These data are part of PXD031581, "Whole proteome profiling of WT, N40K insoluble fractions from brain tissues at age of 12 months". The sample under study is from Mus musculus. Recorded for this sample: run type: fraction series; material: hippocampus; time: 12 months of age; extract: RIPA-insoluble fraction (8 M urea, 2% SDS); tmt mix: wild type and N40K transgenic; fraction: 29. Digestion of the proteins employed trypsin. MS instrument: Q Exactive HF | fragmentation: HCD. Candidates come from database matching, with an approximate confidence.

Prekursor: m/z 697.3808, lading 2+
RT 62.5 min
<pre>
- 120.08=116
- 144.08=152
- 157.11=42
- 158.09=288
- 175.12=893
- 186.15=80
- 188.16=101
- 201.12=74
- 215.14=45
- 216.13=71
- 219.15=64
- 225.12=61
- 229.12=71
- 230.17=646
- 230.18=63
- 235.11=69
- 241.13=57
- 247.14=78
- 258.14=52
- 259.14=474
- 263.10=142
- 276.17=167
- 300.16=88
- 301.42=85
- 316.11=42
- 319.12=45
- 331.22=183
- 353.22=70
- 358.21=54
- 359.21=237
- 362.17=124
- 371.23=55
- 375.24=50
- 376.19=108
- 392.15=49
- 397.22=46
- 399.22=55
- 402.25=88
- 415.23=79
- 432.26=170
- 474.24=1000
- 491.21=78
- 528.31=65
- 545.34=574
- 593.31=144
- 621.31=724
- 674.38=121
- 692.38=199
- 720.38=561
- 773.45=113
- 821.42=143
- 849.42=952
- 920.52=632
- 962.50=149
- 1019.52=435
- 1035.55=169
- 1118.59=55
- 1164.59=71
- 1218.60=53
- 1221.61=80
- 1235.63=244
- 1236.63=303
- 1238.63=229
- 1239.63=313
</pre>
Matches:
1) [+229.1629]-EDFVELGVTR - 99%
PTMs: a TMT 6/10/11-plex tag on the N-terminus
Molecular formula: C59[13C]4H101N14[15N]O20
Monoisotopic mass: 1392.7452 Da
Precursor error: +1.3 ppm
Cleavages seen: 9 of 9
Labelled peaks: y1+ +R 175.12 | y2+ +T 276.17 | y3+ +V 375.24 | y4+ +G 432.26 | y5+ +L 545.34 | y6+ +E 674.38 | y7+ +V 773.45 | y8+ +F 920.52 | y9+ +D 1035.55 | b1+ +[+229.1629]-E 359.21 | b2+ +D 474.24 | b3+ +F 621.31 | b4+ +V 720.38 | b5+ +E 849.42 | b6+ +L 962.50 | b7+ +G 1019.52 | b8+ +V 1118.59 | y1-H2O+ 157.11 | y1-NH3+ 158.09 | y2-NH3+ 259.14 | y3-NH3+ 358.21 | y4-NH3+ 415.23 | y5-NH3+ 528.31 | a1+ 331.22 | a3+ 593.31 | a4+ 692.38 | a5+ 821.42 | VT internal 201.12 | FV-CO internal 219.15 | VE internal 229.12 | DF-CO internal 235.11 | FV internal 247.14 | GVT internal 258.14 | DF internal 263.10 | ELG internal 300.16 | DFV internal 362.17 | LGVT internal 371.23 | FVE internal 376.19 | VELG internal 399.22 | DFVE internal 491.21 | Imm-F 120.08 | whole tag 230.17